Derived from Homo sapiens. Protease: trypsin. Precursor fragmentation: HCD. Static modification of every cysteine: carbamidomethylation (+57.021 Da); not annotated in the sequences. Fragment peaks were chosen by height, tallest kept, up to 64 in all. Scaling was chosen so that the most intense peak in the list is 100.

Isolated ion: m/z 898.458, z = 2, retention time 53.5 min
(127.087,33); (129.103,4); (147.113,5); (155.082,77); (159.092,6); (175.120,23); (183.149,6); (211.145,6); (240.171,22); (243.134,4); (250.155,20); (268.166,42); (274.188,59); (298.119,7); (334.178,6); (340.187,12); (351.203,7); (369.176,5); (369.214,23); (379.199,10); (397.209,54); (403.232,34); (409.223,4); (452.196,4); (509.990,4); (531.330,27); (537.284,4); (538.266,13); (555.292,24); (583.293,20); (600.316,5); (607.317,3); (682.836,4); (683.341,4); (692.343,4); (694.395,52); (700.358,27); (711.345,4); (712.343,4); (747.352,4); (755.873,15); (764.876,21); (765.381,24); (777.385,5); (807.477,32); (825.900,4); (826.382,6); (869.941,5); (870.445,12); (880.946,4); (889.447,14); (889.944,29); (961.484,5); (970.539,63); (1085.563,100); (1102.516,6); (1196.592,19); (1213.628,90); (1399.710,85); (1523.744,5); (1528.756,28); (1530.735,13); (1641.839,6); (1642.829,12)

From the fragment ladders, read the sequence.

The precursor m/z of 898.458 at charge 2+ translates to a neutral mass of 1794.901 Da.

Series: y; read from: C-terminus; start: water plus a proton (19.018):
y1 175.120: +156.102 = R
y2 274.188: +99.068 = V
y3 403.232: +129.044 = E
y4 531.330: +128.098 = K
y5 694.395: +163.065 = Y
y6 807.477: +113.082 = L/I
y7 970.539: +163.062 = Y
y8 1085.563: +115.024 = D
y9 1213.628: +128.065 = Q
y10 1399.710: +186.082 = W
y11 1528.756: +129.046 = E
y12 1641.839: +113.083 = L/I
Spacing between the final y ion and MH+: 154.07 = a gap (could be G + P, in either order)

b series read N-terminus first; origin at a proton (1.007):
b2 155.082: +154.075 = a gap (could be G + P, in either order)
b3 268.166: +113.084 = L/I
b4 397.209: +129.043 = E
b5 583.293: +186.084 = W
b6 711.345: +128.052 = Q
b7 826.382: +115.037 = D
b9 1102.516: +276.134 = a gap (could be L/I + Y, in either order)

Result: (154.075 Da)LEWQDYLYKEVR, incomplete where a mass is shown. Leu and Ile weigh the same, so both are written L.

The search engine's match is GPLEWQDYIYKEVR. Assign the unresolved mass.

154.075: GP, 154.074 by calculation
The whole peptide comes to 1794.894 Da, against 1794.901 measured.

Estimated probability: 0.99
Ions assigned:
mz,ion
175.120,y1
274.188,y2
403.232,y3
531.330,y4
694.395,y5
807.477,y6
970.539,y7
1085.563,y8
1213.628,y9
607.317,y9(2+)
1399.710,y10
700.358,y10(2+)
1528.756,y11
764.876,y11(2+)
1641.839,y12
869.941,y13(2+)
155.082,b2
268.166,b3
397.209,b4
583.293,b5
711.345,b6
826.382,b7
1102.516,b9
1196.592,y9-NH3
755.873,y11-H2O(2+)
250.155,b3-H2O
379.199,b4-H2O
127.087,a2
240.171,a3
369.214,a4
555.292,a5
889.447,precursor-H2O(2+)
889.944,precursor-NH3(2+)
183.149,int PL-CO
211.145,int PL
243.134,int LE
340.187,int PLE
159.092,imm W
765.381,y11(2+)+i